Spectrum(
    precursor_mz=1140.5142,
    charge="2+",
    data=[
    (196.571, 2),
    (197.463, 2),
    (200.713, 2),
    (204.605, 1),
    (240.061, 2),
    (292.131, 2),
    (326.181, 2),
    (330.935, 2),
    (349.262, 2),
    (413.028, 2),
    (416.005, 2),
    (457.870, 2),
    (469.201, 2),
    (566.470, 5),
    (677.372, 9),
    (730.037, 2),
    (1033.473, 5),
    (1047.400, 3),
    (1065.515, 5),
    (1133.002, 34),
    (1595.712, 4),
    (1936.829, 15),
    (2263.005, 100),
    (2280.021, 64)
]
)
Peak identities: 677.372 y7; 1065.515 y10 +MEQ; 1595.712 y16; 1936.829 y19 +PED; 326.181 b3-H2O; 2280.021 p
First choice: QSKPEDSAGAEDMEQPPGPGPR
Match probability: 60%
Measured neutral mass: 2279.014 Da

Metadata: The sample under study is from Mus musculus. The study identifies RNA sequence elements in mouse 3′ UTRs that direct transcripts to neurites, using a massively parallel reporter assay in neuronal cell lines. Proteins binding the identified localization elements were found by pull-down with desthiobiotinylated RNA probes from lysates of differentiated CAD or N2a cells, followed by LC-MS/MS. Conditions of this sample: material: RNA pull-down eluate from differentiated neuronal cell lysate; extract: desthiobiotinylated RNA affinity purification. The digest was prepared with trypsin. The instrument used was Q Exactive HF. These are deconvoluted peaks, so an ion of higher charge, the precursor included, can appear at its 1+ m/z.